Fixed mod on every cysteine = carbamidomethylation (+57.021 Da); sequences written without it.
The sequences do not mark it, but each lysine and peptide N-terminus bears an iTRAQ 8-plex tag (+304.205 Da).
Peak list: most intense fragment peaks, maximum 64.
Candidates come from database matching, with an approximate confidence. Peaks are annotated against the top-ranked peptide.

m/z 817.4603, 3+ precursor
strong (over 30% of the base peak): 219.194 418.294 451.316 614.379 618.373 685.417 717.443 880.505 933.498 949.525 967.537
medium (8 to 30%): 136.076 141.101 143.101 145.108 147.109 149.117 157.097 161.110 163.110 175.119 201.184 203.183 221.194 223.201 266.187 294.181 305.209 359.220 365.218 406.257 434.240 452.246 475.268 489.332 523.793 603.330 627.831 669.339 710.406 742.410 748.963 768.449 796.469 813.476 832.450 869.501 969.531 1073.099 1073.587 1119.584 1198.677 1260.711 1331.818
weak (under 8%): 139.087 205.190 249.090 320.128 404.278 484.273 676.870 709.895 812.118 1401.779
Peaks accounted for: 451.316 is y1 | 614.379 is y2 | 685.417 is y3 | 832.450 is y4 | 933.498 is y5 | 742.410 is y11 2+ | 418.294 is b1 | 489.332 is b2 | 618.373 is b3 | 717.443 is b4 | 880.505 is b5 | 967.537 is b6 | 1260.711 is b9 | 768.449 is y4-CH4SO | 869.501 is y5-CH4SO | 710.406 is y11-CH4SO 2+ | 949.525 is b6-H2O | 249.090 is int. TM(ox) | 294.181 is int. PPV | 320.128 is int. TM(ox)A | 365.218 is int. PPVA | 452.246 is int. PPVAS | 136.076 is imm Y | 305.209 is whole tag
Peptide matches:
1. LAEVYSPPVASVTM(ox)AYK	90%
PTMs: oxidation on M14
Formula: C98[13C]14H180N24[15N]2O32S
Explained intensity: 60%
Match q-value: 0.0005
Protein match: Protoporphyrinogen oxidase (PPO, B7GDU9)
Residues: 360-376
Precursor neutral mass: 2449.359 Da

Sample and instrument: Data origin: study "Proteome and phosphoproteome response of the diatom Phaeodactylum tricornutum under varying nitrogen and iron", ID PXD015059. The biological source of the sample is Phaeodactylum tricornutum. The sample: material: cells. The digestion used trypsin. Instrument: LTQ Orbitrap Velos.